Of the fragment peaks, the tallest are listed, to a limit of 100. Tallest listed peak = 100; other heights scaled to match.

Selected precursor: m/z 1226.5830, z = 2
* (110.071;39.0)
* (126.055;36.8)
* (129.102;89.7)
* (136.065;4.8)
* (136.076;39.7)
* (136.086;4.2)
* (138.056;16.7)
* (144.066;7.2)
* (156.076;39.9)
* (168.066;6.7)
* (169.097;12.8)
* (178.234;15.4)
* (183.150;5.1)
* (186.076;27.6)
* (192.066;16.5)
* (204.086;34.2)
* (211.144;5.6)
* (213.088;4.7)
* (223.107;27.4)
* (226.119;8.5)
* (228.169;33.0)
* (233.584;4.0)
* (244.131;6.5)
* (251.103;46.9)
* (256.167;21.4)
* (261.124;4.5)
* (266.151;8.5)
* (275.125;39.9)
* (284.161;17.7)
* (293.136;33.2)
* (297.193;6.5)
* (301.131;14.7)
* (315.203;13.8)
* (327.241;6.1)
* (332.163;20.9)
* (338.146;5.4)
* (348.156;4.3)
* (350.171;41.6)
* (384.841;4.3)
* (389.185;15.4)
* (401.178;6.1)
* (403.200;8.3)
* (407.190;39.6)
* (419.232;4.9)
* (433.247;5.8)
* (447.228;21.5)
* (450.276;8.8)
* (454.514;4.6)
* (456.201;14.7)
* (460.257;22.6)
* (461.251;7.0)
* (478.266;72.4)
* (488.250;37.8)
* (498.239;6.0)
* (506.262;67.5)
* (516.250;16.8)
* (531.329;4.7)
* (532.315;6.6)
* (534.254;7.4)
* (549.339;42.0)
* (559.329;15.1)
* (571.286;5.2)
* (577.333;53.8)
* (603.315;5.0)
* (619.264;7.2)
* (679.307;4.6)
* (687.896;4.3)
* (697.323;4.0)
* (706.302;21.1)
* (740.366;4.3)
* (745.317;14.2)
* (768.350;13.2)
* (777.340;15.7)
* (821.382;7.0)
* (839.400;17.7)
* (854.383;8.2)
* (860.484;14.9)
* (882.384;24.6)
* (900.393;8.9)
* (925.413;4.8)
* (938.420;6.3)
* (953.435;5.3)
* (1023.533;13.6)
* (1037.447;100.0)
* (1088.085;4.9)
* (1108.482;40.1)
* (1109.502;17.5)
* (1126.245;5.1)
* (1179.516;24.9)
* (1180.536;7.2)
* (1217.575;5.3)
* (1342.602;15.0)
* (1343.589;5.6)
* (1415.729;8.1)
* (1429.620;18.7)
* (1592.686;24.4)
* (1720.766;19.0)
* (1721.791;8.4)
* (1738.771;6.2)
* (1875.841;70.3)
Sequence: VKSYVPSVYSYAAPYASYYHH
Confidence in the match: 0.99
Theoretical neutral mass: 2451.1535 Da; Error: -0.9 ppm; Bonds covered: 16 of 20; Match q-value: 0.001; Protein: Cuticle protein 12.5-like (LOC103511709, A0A1S3D5E8); Position in protein: 135-155; Organism: Diaphorina citri; Observed mass: 2451.151 Da; Residues whose order the peaks leave open: V1-K2, P6-V8, P14-Y15
Fragment annotation: 110.071 = imm. H; 136.076 = imm. Y; 156.076 = y1; 169.097 = int. AP; 211.144 = b2-NH3; 223.107 = int. SY-CO; 228.169 = b2; 251.103 = int. SY; 261.124 = int. PY; 266.151 = int. VPS-H2O; 275.125 = y2-H2O; 284.161 = int. VPS; 293.136 = y2; 297.193 = b3-H2O; 301.131 = int. YH; 315.203 = b3; 332.163 = int. APY; 350.171 = int. SYV; 403.200 = int. YAAP; 447.228 = int. SYVP; 456.201 = y3; 460.257 = b4-H2O; 478.266 = b4; 534.254 = int. PSVYS; 549.339 = a5; 559.329 = b5-H2O; 577.333 = b5; 619.264 = y4; 697.323 = int. PSVYSY; 706.302 = y5; 745.317 = int. PYASYY; 777.340 = y6; 860.484 = b8; 938.420 = y16(2+); 1023.533 = b9; 1037.447 = y8; 1108.482 = y9; 1179.516 = y10; 1217.575 = p-H2O(2+); 1342.602 = y11; 1415.729 = b13; 1429.620 = y12; 1592.686 = y13; 1875.841 = y16

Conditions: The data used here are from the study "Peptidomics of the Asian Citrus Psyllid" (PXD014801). Taxon: Diaphorina citri. Digestion: none; peptides measured without protease treatment. Tandem mass spectra were obtained on Orbitrap Fusion Lumos.